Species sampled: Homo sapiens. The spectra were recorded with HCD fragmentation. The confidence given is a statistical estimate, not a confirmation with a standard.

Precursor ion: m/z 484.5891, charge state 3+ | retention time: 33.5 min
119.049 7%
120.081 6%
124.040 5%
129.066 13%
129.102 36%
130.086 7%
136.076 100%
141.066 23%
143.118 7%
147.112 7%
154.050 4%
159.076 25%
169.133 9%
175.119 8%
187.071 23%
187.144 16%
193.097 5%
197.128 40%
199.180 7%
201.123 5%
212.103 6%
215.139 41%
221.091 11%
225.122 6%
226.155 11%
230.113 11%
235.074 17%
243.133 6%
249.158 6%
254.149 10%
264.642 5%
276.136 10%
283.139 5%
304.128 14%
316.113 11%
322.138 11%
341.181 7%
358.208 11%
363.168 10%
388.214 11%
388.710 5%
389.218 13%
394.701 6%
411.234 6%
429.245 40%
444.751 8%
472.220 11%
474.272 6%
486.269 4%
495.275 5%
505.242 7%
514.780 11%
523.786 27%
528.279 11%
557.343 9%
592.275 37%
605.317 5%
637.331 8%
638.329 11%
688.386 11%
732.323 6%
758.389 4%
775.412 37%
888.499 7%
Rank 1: EIYGTISMKPNAK, almost certain, 99%
Modifications: none; Error: -2.4 ppm; Intensity explained: 58%; Cleavages seen: 9 of 12; Organism: Homo sapiens; Neutral mass: 1450.745 Da; Stretches of unproven order: E1-I2, P10-A12
Fragment ions:
119.049 7% "?"
120.081 6% "?"
124.040 5% "?"
129.066 13% "?"
129.102 36% "y1-H2O"
130.086 7% "y1-NH3"
136.076 100% "immonium Y"
141.066 23% "int GT-H2O"
143.118 7% "?"
147.112 7% "y1"
154.050 4% "?"
159.076 25% "int GT"
169.133 9% "?"
175.119 8% "?"
187.071 23% "?"
187.144 16% "?"
193.097 5% "int YG-CO"
197.128 40% "?"
199.180 7% "?"
201.123 5% "y2-NH3"
212.103 6% "int PN"
215.139 41% "a2"
221.091 11% "int YG"
225.122 6% "b2-H2O"
226.155 11% "int KP"
230.113 11% "?"
235.074 17% "?"
243.133 6% "b2"
249.158 6% "?"
254.149 10% "?"
264.642 5% "?"
276.136 10% "?"
283.139 5% "int PNA"
304.128 14% "int YGT-H2O"
316.113 11% "?"
322.138 11% "int YGT"
341.181 7% "?"
358.208 11% "?"
363.168 10% "?"
388.214 11% "y7++"
388.710 5% "?"
389.218 13% "?"
394.701 6% "?"
411.234 6% "y4-H2O"
429.245 40% "y4"
444.751 8% "y8++"
472.220 11% "?"
474.272 6% "?"
486.269 4% "y9-H2O++"
495.275 5% "y9++"
505.242 7% "?"
514.780 11% "y10-H2O++"
523.786 27% "y10++"
528.279 11% "?"
557.343 9% "y5"
592.275 37% "?"
605.317 5% "y11++"
637.331 8% "?"
638.329 11% "?"
688.386 11% "y6"
732.323 6% "?"
758.389 4% "y7-NH3"
775.412 37% "y7"
888.499 7% "y8"